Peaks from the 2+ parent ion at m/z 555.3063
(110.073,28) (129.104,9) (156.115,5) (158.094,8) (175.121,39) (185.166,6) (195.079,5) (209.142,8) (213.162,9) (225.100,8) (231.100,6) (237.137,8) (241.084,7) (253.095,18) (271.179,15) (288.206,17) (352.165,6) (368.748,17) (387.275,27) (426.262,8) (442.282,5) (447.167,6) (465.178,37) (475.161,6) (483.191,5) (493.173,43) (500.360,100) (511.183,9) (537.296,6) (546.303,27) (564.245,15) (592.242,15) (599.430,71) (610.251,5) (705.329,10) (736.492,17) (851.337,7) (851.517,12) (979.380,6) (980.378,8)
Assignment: EEDHVLVLR, probability 99%
Modifications: none | Formula: C48H80N14O16 | Precursor mass error: +9.3 ppm | Intensity explained: 83% | Cleavages seen: 7 of 8 | From protein: Protein disulfide-isomerase (P4HB, P07237) | Residues: 22-30 | Taxon: Homo sapiens | Order taken from the database: none
What each peak is: imm. H 110.073; y1-NH3 158.094; y1 175.121; internal VL-CO 185.166; internal HV-CO 209.142; internal VL 213.162; internal DH-CO 225.100; a2 231.100; internal HV 237.137; b2-H2O 241.084; internal DH 253.095; y2-NH3 271.179; y2 288.206; internal DHV 352.165; y6++ 368.748; y3 387.275; y7++ 426.262; a4 483.191; b4-H2O 493.173; y4 500.360; b4 511.183; p-H2O++ 546.303; b5-H2O 592.242; y5 599.430; b5 610.251; b6-H2O 705.329; y6 736.492; y7 851.517

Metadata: The sample analysed here came from Homo sapiens. Fragmentation: HCD.